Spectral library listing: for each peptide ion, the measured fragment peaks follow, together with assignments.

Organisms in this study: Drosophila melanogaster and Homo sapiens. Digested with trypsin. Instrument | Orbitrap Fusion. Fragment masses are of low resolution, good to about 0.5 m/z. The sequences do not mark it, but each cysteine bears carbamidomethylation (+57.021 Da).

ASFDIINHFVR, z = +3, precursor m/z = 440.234
#1 113.04	8
#2 120.08	100 immonium F
#3 121.01	10
#4 129.12	27
#5 130.01	21
#6 131.00	34 a2
#7 136.10	9
#8 143.09	7
#9 147.08	20
#10 155.04	7
#11 159.02	14 b2
#12 169.12	9
#13 173.06	8
#14 175.13	32 y1
#15 194.98	9
#16 197.10	8
#17 199.16	19
#18 201.08	31
#19 204.14	9
#20 207.12	20
#21 208.10	8
#22 211.09	7
#23 214.10	9
#24 215.09	14
#25 217.04	13
#26 225.12	8
#27 227.12	8
#28 229.09	12
#29 233.09	10
#30 235.13	12
#31 242.23	15
#32 243.10	10
#33 245.05	6
#34 251.08	29
#35 252.09	10
#36 262.98	19
#37 272.10	7
#38 274.15	12 y2
#39 278.22	7
#40 279.61	10
#41 288.11	7 b3-H2O
#42 289.83	8
#43 294.11	7
#44 310.26	7
#45 320.24	13
#46 336.23	35
#47 337.01	7
#48 337.99	7
#49 342.12	9
#50 343.11	8
#51 350.09	15
#52 351.16	7
#53 353.24	7
#54 355.17	9
#55 359.14	8
#56 370.10	10
#57 376.23	13
#58 378.93	11
#59 384.29	14
#60 393.33	26 y6++
#61 396.94	9
#62 417.45	8
#63 421.19	23 y3 or b4
#64 422.34	8
#65 426.66	34
#66 442.41	7
#67 449.75	23 b8++ or y7++
#68 450.42	10
#69 456.99	7
#70 460.24	7
#71 462.08	9
#72 498.50	9
#73 507.32	21 y8++
#74 508.19	10
#75 510.09	7
#76 516.08	8
#77 519.33	7
#78 522.30	7
#79 538.07	7
#80 541.17	7 y4-NH3
#81 543.29	14
#82 547.21	7
#83 558.16	20 y4
#84 559.36	8 y4 13C
#85 575.18	10
#86 580.58	16
#87 585.27	10
#88 595.78	6
#89 630.20	22
#90 635.30	8
#91 636.27	13
#92 672.22	43 y5
#93 673.16	20 y5 13C
#94 706.28	10
#95 766.40	7
#96 768.16	7
#97 785.27	31 y6
#98 786.23	9 y6 13C
#99 852.39	26
#100 898.40	20 y7 or b8
Reliability: firm, 99%

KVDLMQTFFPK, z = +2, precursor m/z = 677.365
#1 115.11	7
#2 120.14	25 immonium F
#3 129.10	74 y1-H2O
#4 130.08	19
#5 136.13	61
#6 147.11	30 y1
#7 157.01	20
#8 159.11	14
#9 167.04	12
#10 174.08	11
#11 175.14	22
#12 183.12	11
#13 185.08	23
#14 199.12	11
#15 201.19	10
#16 202.12	100
#17 203.11	8
#18 213.19	7
#19 215.12	8
#20 219.10	6
#21 223.11	10
#22 226.13	12 y2-H2O
#23 227.19	33 y2-NH3
#24 228.18	8
#25 229.08	8
#26 233.15	7
#27 235.11	6
#28 240.10	7
#29 244.16	56 y2
#30 245.17	7
#31 247.06	11
#32 249.13	8
#33 251.09	10
#34 258.11	17
#35 261.10	8
#36 276.15	23
#37 277.15	9
#38 302.06	8
#39 320.10	17
#40 328.19	14
#41 338.15	83
#42 339.23	6
#43 340.20	22
#44 343.19	9 b3
#45 348.11	12
#46 365.11	21
#47 389.17	45
#48 390.16	13
#49 391.19	18 y3
#50 407.17	11
#51 415.10	9
#52 417.13	8
#53 434.09	7
#54 435.05	11
#55 441.14	6
#56 443.36	8
#57 451.17	35
#58 452.07	9
#59 474.15	6
#60 488.26	32
#61 489.19	8
#62 502.20	10
#63 503.24	8
#64 508.16	6
#65 514.19	9
#66 587.26	7 b5
#67 601.27	35
#68 602.25	12
#69 603.17	7
#70 621.31	6 y5-H2O
#71 627.27	6
#72 628.32	9
#73 639.17	8 y5
#74 659.57	8
#75 668.92	17
#76 716.33	35
#77 717.28	15
#78 718.18	7
#79 736.21	8
#80 742.29	8
#81 767.27	9 y6
#82 829.28	9
#83 830.35	7
#84 831.25	8
#85 898.31	14 y7
#86 899.26	6 y7 13C
#87 902.40	54
#88 903.39	22
#89 943.33	7
#90 963.45	7 b8
#91 989.41	63
#92 990.38	33
#93 1011.42	10 y8
#94 1110.45	14 b9
#95 1111.41	6 b9 13C
#96 1126.46	31 y9
#97 1127.40	17 y9 13C
#98 1152.44	27
#99 1153.46	17
#100 1225.49	10 y10
Reliability: firm, 99%